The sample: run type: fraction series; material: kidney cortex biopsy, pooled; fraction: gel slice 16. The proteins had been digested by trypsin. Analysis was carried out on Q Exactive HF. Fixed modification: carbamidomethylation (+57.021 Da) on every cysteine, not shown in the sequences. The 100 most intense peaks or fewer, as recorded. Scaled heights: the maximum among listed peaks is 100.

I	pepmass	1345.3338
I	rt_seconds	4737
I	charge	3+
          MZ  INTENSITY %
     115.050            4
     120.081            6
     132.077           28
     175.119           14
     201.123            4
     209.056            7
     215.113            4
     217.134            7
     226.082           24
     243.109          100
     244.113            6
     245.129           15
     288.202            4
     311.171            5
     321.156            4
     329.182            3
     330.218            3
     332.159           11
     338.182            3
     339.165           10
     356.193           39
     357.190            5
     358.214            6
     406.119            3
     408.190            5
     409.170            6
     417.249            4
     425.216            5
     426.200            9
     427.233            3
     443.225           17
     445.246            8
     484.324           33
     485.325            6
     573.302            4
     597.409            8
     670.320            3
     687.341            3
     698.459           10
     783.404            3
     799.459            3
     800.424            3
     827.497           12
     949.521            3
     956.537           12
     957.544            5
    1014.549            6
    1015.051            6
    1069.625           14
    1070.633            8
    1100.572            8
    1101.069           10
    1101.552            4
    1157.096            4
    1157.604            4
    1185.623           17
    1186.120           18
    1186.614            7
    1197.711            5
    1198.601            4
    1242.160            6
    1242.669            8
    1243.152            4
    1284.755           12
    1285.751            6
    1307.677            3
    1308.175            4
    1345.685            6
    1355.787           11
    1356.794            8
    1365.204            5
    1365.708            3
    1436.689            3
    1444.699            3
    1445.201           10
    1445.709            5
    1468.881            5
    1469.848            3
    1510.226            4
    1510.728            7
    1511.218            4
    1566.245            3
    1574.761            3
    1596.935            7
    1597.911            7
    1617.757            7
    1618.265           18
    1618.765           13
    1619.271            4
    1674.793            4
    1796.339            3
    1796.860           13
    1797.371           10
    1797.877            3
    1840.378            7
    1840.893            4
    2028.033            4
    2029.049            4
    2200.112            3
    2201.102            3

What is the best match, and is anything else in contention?
NQISPFISQMCNMLGLGDMNADQLASKLEETLPVIR (0.99)

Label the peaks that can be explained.
imm(F) = 120.081, y(1) = 175.119, internal IS = 201.123, a(2) = 215.113, internal PF-CO = 217.134, b(2)-NH3 = 226.082, b(2) = 243.109, b(2) iso1 = 244.113, internal PF = 245.129, y(2) = 288.202, internal QIS-H2O = 311.171, internal QIS = 329.182, internal SPF = 332.159, b(3)-H2O = 338.182, b(3)-NH3 = 339.165, b(3) = 356.193, internal PFI = 358.214, internal MCN = 406.119, b(4)-H2O = 425.216, b(4)-NH3 = 426.200, b(4) = 443.225, internal ISPF = 445.246, y(4) = 484.324, y(4) iso1 = 485.325, internal PFISQ = 573.302, y(5) = 597.409, b(6)-NH3 = 670.320, b(6) = 687.341, y(6) = 698.459, b(7)-NH3 = 783.404, b(7) = 800.424, y(7) = 827.497, y(8) = 956.537, y(8) iso1 = 957.544, y(18)²⁺ = 1014.549, y(18)²⁺ iso1 = 1015.051, y(9) = 1069.625, y(9) iso1 = 1070.633, y(20)²⁺ = 1100.572, y(20)²⁺ iso1 = 1101.069, y(21)²⁺ = 1157.096, y(21)²⁺ iso1 = 1157.604, y(22)²⁺ = 1185.623, y(22)²⁺ iso1 = 1186.120, y(22)²⁺ iso2 = 1186.614, y(10) = 1197.711, y(23)²⁺ = 1242.160, y(23)²⁺ iso1 = 1242.669, y(11) = 1284.755, y(11) iso1 = 1285.751, y(24)²⁺ = 1307.677, y(24)²⁺ iso1 = 1308.175, y(12) = 1355.787, y(12) iso1 = 1356.794, y(26)²⁺ = 1444.699, y(26)²⁺ iso1 = 1445.201, y(26)²⁺ iso2 = 1445.709, y(13) = 1468.881, y(27)²⁺ = 1510.226, y(27)²⁺ iso1 = 1510.728, y(27)²⁺ iso2 = 1511.218, y(14) = 1596.935, y(29)²⁺ = 1617.757, y(29)²⁺ iso1 = 1618.265, y(29)²⁺ iso2 = 1618.765, y(29)²⁺ iso3 = 1619.271, y(20) = 2200.112, y(20) iso1 = 2201.102

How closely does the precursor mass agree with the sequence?
m/z (calc) = 1345.3333; error = +0.4 ppm.

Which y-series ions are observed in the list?
y1, y2, y4, y5, y6, y7, y8, y9, y10, y11, y12, y13, y14, y18, y20, y21, y22, y23, y24, y26, y27 and y29.